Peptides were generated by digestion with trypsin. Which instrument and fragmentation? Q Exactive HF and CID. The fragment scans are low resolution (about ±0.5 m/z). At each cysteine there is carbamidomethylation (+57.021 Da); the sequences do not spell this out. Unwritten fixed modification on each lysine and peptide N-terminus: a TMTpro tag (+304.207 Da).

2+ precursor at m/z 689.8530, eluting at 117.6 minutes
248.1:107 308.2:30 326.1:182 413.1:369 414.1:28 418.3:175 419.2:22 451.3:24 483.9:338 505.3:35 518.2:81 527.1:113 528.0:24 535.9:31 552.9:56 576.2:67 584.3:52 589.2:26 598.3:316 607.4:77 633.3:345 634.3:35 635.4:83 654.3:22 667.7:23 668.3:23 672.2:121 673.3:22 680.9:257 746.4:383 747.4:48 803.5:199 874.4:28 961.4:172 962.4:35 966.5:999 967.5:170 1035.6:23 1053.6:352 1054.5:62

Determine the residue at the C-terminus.
Phenylalanine (F).

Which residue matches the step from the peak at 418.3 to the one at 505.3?
gap=87.0; residue=serine (S); residue mass=87.0

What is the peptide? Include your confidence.
  ISQLGYSCF (confidence 99%)

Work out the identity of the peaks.
966.5  b6
746.4  y6
413.1  y3
1053.6  b7
633.3  y5
680.9  prec-H2O++
803.5  b5
326.1  y2
418.3  b1
961.4  y8
967.5  b6 isotope
576.2  y4
1054.5  b7 isotope
747.4  y6 isotope
962.4  y8 isotope
634.3  y5 isotope
505.3  b2
308.2  y2-H2O
874.4  y7
414.1  y3 isotope
1035.6  b7-H2O
419.2  b1 isotope